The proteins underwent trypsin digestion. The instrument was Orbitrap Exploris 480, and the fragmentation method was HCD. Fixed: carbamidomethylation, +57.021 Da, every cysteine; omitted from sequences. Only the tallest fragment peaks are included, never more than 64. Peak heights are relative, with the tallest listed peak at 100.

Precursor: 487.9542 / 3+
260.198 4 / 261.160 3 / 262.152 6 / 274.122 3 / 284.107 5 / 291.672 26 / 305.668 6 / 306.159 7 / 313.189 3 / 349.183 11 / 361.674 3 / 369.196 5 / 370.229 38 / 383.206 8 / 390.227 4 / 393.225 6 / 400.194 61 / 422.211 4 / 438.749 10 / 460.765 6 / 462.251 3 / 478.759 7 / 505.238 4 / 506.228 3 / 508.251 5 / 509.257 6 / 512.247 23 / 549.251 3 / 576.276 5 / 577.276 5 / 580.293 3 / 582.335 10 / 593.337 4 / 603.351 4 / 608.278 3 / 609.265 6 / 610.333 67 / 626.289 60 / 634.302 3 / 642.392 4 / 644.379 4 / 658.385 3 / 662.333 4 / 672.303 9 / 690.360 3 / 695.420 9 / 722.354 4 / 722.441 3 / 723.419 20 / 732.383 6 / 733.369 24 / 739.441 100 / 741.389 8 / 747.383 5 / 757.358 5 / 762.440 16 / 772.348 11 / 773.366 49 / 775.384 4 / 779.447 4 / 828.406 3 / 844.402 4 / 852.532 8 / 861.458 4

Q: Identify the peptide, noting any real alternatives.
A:
  DRQPLIPERPIK (0.99)

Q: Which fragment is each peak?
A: 739.441 -> y6, 610.333 -> b5, 400.194 -> b3, 370.229 -> y6^2, 723.419 -> b6, 582.335 -> a5, 695.420 -> a6, 852.532 -> y7, 383.206 -> internal-PER, 305.668 -> b5^2, 642.392 -> y5, 260.198 -> y2, 313.189 -> y5-NH3^2, 658.385 -> b11^2